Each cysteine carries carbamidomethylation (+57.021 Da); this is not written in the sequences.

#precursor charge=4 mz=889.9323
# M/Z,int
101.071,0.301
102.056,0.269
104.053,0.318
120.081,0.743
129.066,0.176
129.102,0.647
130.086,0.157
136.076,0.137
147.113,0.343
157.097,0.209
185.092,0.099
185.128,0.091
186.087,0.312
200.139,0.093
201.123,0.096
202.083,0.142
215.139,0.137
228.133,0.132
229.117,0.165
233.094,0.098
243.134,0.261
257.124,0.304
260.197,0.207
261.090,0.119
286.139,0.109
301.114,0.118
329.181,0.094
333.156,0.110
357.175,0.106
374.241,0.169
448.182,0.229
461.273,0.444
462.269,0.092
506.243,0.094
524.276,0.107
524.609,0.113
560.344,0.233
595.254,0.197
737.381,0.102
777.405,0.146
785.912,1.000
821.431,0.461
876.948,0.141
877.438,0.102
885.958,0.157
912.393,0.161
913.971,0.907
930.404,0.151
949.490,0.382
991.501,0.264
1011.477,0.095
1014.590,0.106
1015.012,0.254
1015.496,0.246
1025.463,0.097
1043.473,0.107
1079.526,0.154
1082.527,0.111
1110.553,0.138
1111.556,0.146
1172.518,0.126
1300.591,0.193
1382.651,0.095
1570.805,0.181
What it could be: {"FGQDFSTFLEAGVEMAGQAPSQEDRAQVVSNLK": "99%"}
Modifications: none
Matched intensity: 87%
Backbone bonds with an ion: 20 of 32
From protein: Talin-1 (TLN1, Q9Y490)
Neutral mass: 3555.700 Da
Residues the ladder does not order: F1-Q3, S6-F8, A11-G12, G17-Q18, S21-D24, R25-V28
Assignments: 785.91 is y14^2, 913.97 is y17^2, 120.08 is immonium F, 129.10 is y1-H2O, 821.43 is y15^2, 461.27 is y4, 949.49 is y18^2, 147.11 is y1, 104.05 is immonium M, 186.09 is int. GQ, 257.12 is int. AGQ, 101.07 is immonium Q, 102.06 is immonium E, 243.13 is int. LE, 1015.01 is y19^2, 560.34 is y5, 448.18 is b4, 157.10 is int. GV, 260.20 is y2, 595.25 is b5, 1300.59 is b12, 1570.81 is y14, 129.07 is int. AG, 374.24 is y3, 229.12 is int. VE, 912.39 is b8-H2O, 130.09 is y1-NH3, 1079.53 is y20^2, 930.40 is b8, 777.41 is y14-NH3^2, 202.08 is int. SN, 876.95 is y16-NH3^2, 215.14 is int. LE-CO, 228.13 is int. QV, 1172.52 is b10, 261.09 is int. EM, 301.11 is int. GQD, 524.61 is y14^3+i, 333.16 is b3, 286.14 is int. GVE, 1043.47 is b9, 524.28 is y14^3, 357.18 is int. EAGV, 1014.59 is y9, 737.38 is y13^2, 185.09 is int. PS, 233.09 is int. EM-CO, 1025.46 is b9-H2O, 201.12 is int. VE-CO, 1382.65 is b13-NH3, 200.14 is int. QV-CO

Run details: Taxon: Homo sapiens. Proteins were cut into peptides with trypsin. The method of fragmentation was HCD.